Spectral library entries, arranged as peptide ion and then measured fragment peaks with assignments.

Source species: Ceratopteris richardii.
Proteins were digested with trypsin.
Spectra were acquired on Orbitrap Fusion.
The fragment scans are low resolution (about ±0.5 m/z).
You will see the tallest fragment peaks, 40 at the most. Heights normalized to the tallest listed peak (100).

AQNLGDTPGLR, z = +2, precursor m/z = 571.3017
199.97: 4 "b2+"; 272.04: 9 "y5++"; 312.18: 3
314.01: 4 "b3+"; 343.11: 6; 369.03: 3
379.05: 3; 386.07: 5; 397.10: 4
398.14: 3; 399.14: 5 "a4+"; 407.17: 5
425.10: 6 "y4-NH3+"; 427.08: 9 "b4+"; 442.13: 11 "y4+"
443.20: 3 "y4+ isotope"; 456.00: 7; 458.12: 6
471.79: 3; 509.20: 3; 543.13: 7 "y5+"
544.18: 3 "y5+ isotope"; 553.28: 39; 554.14: 13
562.30: 100 "precursor-H2O++"; 563.13: 14; 599.11: 4 "b6+"
658.15: 3 "y6+"; 669.17: 13; 670.11: 6
683.10: 5 "b7-NH3+"; 700.10: 4 "b7+"; 715.15: 23 "y7+"
716.15: 10 "y7+ isotope"; 756.18: 5; 757.14: 3
828.25: 5 "y8+"; 853.12: 4; 942.23: 14 "y9+"
943.22: 8 "y9+ isotope"
P(correct): 99%

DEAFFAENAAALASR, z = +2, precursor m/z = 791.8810
333.19: 20 "y3+"; 446.35: 22 "y4+"; 517.29: 31 "y5+"
578.95: 18; 610.15: 17 "b5+"; 611.06: 17
659.36: 17 "y7+"; 661.46: 18; 669.84: 33 "y13++"
681.60: 17; 682.66: 21; 693.34: 20
696.94: 19; 713.36: 22; 722.07: 16
739.38: 20; 750.94: 15; 755.65: 18
756.45: 32; 761.04: 16; 774.15: 100
775.03: 88; 776.15: 22; 780.03: 17
782.94: 39 "precursor-H2O++"; 783.91: 27; 809.21: 16
810.08: 17; 902.44: 15 "y9+"; 903.61: 20
973.37: 22 "y10+"; 974.47: 25; 1042.66: 19
1049.40: 15 "b10-NH3+"; 1071.49: 33; 1120.55: 49 "y11+"
1121.55: 22 "y11+ isotope"; 1137.47: 27 "b11+"; 1138.58: 16 "b11+ isotope"
1251.58: 16
P(correct): 99%

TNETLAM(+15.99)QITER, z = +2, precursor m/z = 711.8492
403.07: 24; 405.13: 33 "y3+"; 541.18: 17 "b5-H2O+"
555.44: 18; 559.23: 35 "b5+"; 568.22: 27
591.31: 21; 630.21: 12 "b6+"; 631.18: 12
646.21: 47 "y5+"; 662.24: 19; 676.05: 24
679.83: 41; 682.07: 11; 684.84: 15
687.11: 15; 689.80: 11; 692.19: 14
693.15: 51; 694.18: 100; 698.90: 20
702.49: 83 "precursor-H2O++"; 703.17: 56; 704.24: 11
742.19: 14; 777.21: 11 "b7+"; 793.14: 40 "y6+"
809.33: 16; 864.27: 62 "y7+"; 865.18: 30 "y7+ isotope"
977.29: 30 "y8+"; 981.29: 46; 982.20: 16
1000.22: 13 "b9-H2O+"; 1018.21: 28 "b9+"; 1019.24: 21 "b9+ isotope"
1078.32: 18 "y9+"; 1079.42: 16; 1110.16: 17
1181.21: 18
P(correct): 99%